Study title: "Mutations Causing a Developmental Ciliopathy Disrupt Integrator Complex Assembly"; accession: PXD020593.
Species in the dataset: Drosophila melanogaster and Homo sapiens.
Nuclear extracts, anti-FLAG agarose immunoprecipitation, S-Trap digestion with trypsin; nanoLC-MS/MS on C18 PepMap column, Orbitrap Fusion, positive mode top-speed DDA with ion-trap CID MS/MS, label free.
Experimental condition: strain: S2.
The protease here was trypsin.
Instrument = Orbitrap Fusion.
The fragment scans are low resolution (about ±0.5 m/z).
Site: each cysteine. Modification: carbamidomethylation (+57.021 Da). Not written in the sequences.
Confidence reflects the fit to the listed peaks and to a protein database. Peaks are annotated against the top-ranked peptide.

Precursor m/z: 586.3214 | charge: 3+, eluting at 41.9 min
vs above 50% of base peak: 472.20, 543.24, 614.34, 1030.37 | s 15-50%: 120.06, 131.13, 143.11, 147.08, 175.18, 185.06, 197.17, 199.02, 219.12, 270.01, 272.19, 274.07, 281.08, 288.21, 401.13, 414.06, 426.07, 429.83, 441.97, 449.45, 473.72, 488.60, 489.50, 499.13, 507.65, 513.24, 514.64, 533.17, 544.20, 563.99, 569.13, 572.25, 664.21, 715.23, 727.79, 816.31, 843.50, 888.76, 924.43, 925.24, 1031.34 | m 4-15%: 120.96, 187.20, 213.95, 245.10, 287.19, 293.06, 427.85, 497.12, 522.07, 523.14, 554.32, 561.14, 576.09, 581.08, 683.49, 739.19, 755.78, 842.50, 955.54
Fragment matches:
a1	120.06
y1	175.18
b2	245.10
y2-18	270.01
y5^2	272.19
y2	288.21
y3	401.13
y4	472.20
y10^2	522.07
y5	543.24
y5 M+1	544.20
b10^2 or a5	572.25
y6	614.34
b6	715.23
y8	842.50
b9	1030.37
b9 M+1	1031.34
Plausible peptides:
* M(+15.99)PLELDLSDLAAAILR | 99%
Mods: oxidation on M1
Formula: C77H133N19O25S
Calculated mass: 1755.9441 Da
Mass error: -1.0 ppm
Bond coverage: 10 of 15
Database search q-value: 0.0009
Neutral mass: 1755.942 Da
Residues the ladder does not order: M1-P2, L3-D6, L7-S8